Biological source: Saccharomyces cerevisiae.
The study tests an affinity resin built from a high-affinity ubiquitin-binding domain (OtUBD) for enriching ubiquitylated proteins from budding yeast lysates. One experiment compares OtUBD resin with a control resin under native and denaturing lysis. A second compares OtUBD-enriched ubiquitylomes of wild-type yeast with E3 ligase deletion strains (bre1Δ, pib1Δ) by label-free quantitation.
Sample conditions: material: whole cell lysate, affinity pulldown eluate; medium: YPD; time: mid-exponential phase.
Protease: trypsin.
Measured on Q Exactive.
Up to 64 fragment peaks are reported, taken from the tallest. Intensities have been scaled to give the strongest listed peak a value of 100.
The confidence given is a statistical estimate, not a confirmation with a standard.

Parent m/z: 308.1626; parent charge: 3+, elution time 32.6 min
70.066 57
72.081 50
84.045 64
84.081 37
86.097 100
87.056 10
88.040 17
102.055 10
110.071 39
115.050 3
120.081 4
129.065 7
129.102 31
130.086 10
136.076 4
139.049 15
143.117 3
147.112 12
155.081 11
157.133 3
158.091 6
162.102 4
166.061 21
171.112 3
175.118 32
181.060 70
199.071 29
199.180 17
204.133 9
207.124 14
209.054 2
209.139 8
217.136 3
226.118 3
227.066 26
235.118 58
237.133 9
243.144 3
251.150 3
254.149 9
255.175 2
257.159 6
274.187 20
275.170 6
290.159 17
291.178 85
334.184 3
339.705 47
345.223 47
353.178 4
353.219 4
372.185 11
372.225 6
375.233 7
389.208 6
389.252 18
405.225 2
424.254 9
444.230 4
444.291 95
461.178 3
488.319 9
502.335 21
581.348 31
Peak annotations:
ion	m/z
y1 +R	175.12
y2 +V	274.19
y3 +A	345.22
y4 +V	444.29
y5 +H	581.35
y5^2+	291.18
y6^2+ +P	339.71
y1-NH3	158.09
y2-NH3	257.16
b2-H2O	227.07
b4-H2O	461.18
a1	102.06
internal VA-CO	143.12
internal VA	171.11
internal PH-CO	207.12
internal HV-CO	209.14
internal PH	235.12
internal HV	237.13
internal PHV	334.18
internal PHVA	405.23
imm P	70.07
imm V	72.08
imm E-H2O	84.05
imm D	88.04
imm H	110.07
Proposed peptide: EDPHVAVR - 0.99
Mods: none | Theoretical neutral mass: 921.4668 Da | Mass error: -0.9 ppm | Intensity explained: 57% | Bond coverage: 6 of 7 | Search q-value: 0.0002 | From protein: Deoxyhypusine hydroxylase (LIA1, P47120) | Location: 136-143 | Observed mass: 921.466 Da | Residues whose order the peaks leave open: E1-D2